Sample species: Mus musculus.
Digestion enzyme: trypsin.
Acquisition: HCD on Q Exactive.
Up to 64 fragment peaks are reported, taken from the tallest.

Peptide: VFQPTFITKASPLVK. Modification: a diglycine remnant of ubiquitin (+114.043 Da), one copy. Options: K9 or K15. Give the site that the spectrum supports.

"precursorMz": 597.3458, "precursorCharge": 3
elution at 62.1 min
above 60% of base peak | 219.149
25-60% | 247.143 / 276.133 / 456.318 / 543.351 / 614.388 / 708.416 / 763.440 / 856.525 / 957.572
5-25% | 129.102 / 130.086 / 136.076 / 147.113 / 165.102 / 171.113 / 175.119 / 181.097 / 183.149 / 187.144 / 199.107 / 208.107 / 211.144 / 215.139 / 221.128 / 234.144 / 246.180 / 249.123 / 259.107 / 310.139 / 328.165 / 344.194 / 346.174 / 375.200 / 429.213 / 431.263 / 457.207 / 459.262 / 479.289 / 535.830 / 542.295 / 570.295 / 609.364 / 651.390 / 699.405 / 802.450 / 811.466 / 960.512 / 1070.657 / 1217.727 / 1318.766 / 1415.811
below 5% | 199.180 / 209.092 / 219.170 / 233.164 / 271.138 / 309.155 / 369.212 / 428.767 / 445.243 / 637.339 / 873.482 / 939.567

So it is K9: VFQPTFITK[GG]ASPLVK. Evidence: y4 at 456.318, y5 at 543.351 and y6 at 614.388. Fits K9. Does not fit K15.

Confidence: 99%
Interpreted peaks:
mz,ion
129.10,y1-18
130.09,y1-17
147.11,y1
171.11,internal PT-28
181.10,internal PT-18
183.15,internal PL-28
187.14,internal IT-28
199.11,internal PT
211.14,internal PL
215.14,internal IT
219.15,a2
221.13,internal TF-28
246.18,y2
247.14,b2
249.12,internal TF
276.13,internal FQ
328.17,internal PTF-18
344.19,internal TK[GG]
346.17,internal PTF
369.21,internal ASPL
375.20,b3
428.77,y7(2+)
456.32,y4
459.26,internal PTFI
479.29,y8(2+)
535.83,y9(2+)
543.35,y5
609.36,y10(2+)
614.39,y6
699.41,y12-18(2+)
708.42,y12(2+)
763.44,y13-18(2+)
802.45,internal PTFITK[GG]
856.53,y7
939.57,y8-18
957.57,y8
1070.66,y9
1217.73,y10
1318.77,y11
1415.81,y12